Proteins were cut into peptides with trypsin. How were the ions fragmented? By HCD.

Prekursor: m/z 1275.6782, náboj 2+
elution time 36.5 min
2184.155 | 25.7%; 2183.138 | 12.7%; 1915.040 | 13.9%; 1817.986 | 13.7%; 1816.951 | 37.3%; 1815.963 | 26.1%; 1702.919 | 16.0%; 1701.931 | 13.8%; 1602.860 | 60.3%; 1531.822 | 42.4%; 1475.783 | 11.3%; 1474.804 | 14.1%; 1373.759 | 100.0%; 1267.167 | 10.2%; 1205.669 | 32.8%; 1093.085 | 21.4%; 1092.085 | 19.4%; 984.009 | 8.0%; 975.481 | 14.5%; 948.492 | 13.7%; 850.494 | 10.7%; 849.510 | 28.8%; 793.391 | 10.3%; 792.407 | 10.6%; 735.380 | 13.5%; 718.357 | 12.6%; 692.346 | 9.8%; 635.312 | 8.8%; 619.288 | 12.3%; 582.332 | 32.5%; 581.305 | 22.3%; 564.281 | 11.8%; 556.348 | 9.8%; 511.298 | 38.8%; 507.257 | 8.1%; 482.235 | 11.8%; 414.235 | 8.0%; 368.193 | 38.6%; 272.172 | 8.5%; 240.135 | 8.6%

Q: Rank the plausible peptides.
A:
1. PAAQPGNVNVAGTPAPTGTPAVAPAAPR (prob. 0.99)

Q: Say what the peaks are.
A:
272.172	y2
511.298	y5
582.332	y6
1205.669	y13
1373.759	y15
1474.804	y16
1531.822	y17
1602.860	y18
1701.931	y19
1815.963	y20
1915.040	y21
2183.138	y24
1092.085	y24²⁺
240.135	b3
368.193	b4
735.380	b8
948.492	b10
619.288	b7-NH3
718.357	b8-NH3
1267.167	precursor-NH3²⁺
482.235	internal PGNVN
581.305	internal PGNVNV
1816.951	y20 iso1
2184.155	y24 iso1

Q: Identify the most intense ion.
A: The peak at m/z 1373.759 is the ion y15, which here means the last 15 residues (PAPTGTPAVAPAAPR), charge 1+.

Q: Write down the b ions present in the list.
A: b3, b4, b8 and b10.

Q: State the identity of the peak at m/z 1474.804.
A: m/z 1474.804, ion y16, the last 16 residues (TPAPTGTPAVAPAAPR), charge 1+.

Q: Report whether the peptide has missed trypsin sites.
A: Missed sites: 0.